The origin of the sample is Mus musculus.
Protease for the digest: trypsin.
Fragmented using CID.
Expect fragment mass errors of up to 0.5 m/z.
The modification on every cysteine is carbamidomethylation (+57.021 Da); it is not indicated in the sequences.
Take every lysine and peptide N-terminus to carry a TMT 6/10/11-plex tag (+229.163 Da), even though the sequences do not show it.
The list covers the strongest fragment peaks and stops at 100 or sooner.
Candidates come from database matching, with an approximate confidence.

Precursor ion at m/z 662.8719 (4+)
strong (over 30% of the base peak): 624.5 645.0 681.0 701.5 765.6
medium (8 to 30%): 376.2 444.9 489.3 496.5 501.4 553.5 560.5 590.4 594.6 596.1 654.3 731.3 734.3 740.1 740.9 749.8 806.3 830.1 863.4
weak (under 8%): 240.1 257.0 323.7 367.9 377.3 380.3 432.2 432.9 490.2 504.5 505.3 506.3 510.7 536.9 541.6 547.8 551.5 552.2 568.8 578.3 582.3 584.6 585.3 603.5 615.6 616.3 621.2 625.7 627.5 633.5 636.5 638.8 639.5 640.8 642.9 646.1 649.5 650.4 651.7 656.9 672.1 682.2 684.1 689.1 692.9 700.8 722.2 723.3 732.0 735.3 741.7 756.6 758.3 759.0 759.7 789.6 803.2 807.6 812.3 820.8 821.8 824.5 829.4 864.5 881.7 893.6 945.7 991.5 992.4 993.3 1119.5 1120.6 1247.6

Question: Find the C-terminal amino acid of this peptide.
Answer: Residue: lysine (K).

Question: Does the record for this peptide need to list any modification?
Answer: No, none to report.

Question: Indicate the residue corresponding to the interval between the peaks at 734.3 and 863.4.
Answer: The gap amounts to 129.1; the matching residue is glutamate (E) at residue mass 129.0.

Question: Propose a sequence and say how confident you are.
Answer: LYDIEQQQITDALENIRK
Estimated probability: 0.99

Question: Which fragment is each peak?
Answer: 376.2 y1; 377.3 y1 M+1; 380.3 y4++; 444.9 y5++; 496.5 b6++; 501.4 y6++; 536.9 y7++; 553.5 y12+++; 560.5 b7++; 594.6 y8++; 596.1 y13+++; 621.2 b3; 624.5 b8++; 645.0 y9++; 681.0 b9++; 701.5 y10++; 731.3 b10++; 734.3 b4; 735.3 b4 M+1; 765.6 y11++; 824.5 b12++; 829.4 y12++; 863.4 b5; 864.5 b5 M+1; 991.5 b6; 992.4 b6 M+1; 1119.5 b7; 1120.6 b7 M+1

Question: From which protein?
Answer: Lambda-crystallin homolog (Cryl1, Q99KP3), residues 34 to 51.

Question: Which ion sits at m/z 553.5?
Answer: That peak, m/z 553.5, is y12+++: the last 12 residues (QQITDALENIRK), charge 3+.

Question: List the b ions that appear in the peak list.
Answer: b3, b4, b5, b6, b7, b8, b9, b10 and b12.